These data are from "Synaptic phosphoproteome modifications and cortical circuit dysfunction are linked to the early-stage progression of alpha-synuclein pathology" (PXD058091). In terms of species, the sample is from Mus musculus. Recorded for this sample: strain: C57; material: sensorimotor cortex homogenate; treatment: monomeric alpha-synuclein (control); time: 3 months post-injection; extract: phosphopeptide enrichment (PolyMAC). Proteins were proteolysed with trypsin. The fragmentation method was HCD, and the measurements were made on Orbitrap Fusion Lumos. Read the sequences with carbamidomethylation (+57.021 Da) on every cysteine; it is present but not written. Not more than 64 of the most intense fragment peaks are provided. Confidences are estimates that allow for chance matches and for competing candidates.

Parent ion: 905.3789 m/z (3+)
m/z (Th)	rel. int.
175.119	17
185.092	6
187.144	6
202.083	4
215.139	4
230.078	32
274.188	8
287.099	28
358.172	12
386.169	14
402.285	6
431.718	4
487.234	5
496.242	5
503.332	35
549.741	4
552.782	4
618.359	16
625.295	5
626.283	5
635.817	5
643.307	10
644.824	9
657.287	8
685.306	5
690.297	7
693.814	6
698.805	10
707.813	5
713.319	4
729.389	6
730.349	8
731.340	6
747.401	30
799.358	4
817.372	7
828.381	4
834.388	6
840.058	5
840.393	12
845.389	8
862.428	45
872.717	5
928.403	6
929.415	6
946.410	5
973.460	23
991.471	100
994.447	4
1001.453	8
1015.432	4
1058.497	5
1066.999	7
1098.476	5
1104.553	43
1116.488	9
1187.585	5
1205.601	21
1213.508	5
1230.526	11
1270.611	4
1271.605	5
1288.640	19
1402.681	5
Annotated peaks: y1 +R = 175.12, y2 +V = 274.19, y3 +K = 402.29, y4 +T = 503.33, y5 +D = 618.36, y6 +E = 747.40, y7 +D = 862.43, y7^2+ = 431.72, y8 +E = 991.47, y8^2+ = 496.24, y9 +I = 1104.55, y9^2+ = 552.78, y10 +T = 1205.60, y11^2+ +T(+79.97) = 693.81, b2 +ND = 230.08, b3 +G = 287.10, b4 +V = 386.17, b6 +KE = 643.31, b8 +SS = 817.37, b9 +E = 946.41, y6-H2O = 729.39, y8-H2O = 973.46, y8-H2O^2+ = 487.23, y10-H2O = 1187.59, y11-H3PO4 = 1288.64, y11-H3PO4^2+ = 644.82, y11-NH3^2+ = 685.31, y12-H3PO4 = 1402.68, b6-H2O = 625.30, b6-NH3 = 626.28, b7-NH3 = 713.32, b8-H2O = 799.36, b9-H2O = 928.40, b10-H3PO4 = 1015.43, b11-H3PO4 = 1116.49, b12-H3PO4 = 1230.53, a2 = 202.08, a4 = 358.17, p-H3PO4^3+ = 872.72, int(TI-CO) = 187.14, int(TI) = 215.14
Assignment: NDGVKESSES(+79.97)TNT(+79.97)TIEDEDTKVR
ID confidence: leaning
Lower-ranked matches: NDGVKESSEST(+79.97)NT(+79.97)TIEDEDTKVR [doubtful]; NDGVKESSES(+79.97)TNTT(+79.97)IEDEDTKVR [doubtful]
Same sequence; the site is what is uncertain.
Neutral mass: 2713.115 Da